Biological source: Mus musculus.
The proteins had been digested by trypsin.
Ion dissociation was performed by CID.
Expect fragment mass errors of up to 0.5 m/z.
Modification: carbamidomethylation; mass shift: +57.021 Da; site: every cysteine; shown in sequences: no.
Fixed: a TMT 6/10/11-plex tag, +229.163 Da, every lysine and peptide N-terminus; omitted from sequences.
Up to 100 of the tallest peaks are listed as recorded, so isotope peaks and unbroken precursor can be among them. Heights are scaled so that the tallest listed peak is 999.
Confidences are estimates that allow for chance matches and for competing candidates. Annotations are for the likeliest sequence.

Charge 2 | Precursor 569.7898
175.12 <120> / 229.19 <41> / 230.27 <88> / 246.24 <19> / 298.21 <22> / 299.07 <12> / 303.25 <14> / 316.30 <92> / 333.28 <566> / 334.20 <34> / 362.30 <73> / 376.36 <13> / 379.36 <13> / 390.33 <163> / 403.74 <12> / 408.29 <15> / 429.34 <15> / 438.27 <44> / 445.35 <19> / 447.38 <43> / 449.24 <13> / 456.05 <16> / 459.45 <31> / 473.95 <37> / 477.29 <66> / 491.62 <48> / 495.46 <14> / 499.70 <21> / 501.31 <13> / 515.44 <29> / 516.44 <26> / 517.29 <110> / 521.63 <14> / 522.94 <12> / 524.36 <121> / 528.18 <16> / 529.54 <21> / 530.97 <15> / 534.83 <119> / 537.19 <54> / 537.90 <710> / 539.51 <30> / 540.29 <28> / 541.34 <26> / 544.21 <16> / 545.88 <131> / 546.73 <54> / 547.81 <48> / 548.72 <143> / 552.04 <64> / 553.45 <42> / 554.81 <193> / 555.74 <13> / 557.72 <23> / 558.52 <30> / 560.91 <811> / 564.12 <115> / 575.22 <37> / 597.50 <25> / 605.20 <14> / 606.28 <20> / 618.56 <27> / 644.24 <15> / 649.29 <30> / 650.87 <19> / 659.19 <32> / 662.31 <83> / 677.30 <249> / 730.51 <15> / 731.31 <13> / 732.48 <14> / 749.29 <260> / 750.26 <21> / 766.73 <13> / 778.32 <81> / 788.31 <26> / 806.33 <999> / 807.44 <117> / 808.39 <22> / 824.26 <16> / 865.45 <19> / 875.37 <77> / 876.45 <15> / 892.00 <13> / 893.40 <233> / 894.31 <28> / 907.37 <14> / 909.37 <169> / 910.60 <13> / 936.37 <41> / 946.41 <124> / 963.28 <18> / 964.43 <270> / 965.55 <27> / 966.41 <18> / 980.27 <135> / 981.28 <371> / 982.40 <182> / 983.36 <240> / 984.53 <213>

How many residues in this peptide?
The peptide is 8 residues long.

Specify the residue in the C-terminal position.
R, that is, arginine.

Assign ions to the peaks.
175.12,y1
229.19,y2-NH3
333.28,y3
362.30,a1
390.33,b1
477.29,b2
560.91,prec-H2O++
564.12,b3
575.22,y5
649.29,a4
662.31,y6
677.30,b4
749.29,y7
750.26,y7 isotope
778.32,a5
788.31,b5-H2O
806.33,b5
807.44,b5 isotope
875.37,b6-H2O
876.45,b6-H2O isotope
893.40,b6
894.31,b6 isotope
946.41,b7-H2O
964.43,b7
965.55,b7 isotope

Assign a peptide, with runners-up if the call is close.
CSSLESAR
Confidence in the match: 0.99
Other candidates: nothing close

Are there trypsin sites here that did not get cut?
Zero missed sites.

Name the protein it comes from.
E3 ubiquitin-protein ligase HECW2 (Hecw2, Q6I6G8), residues 660 to 667.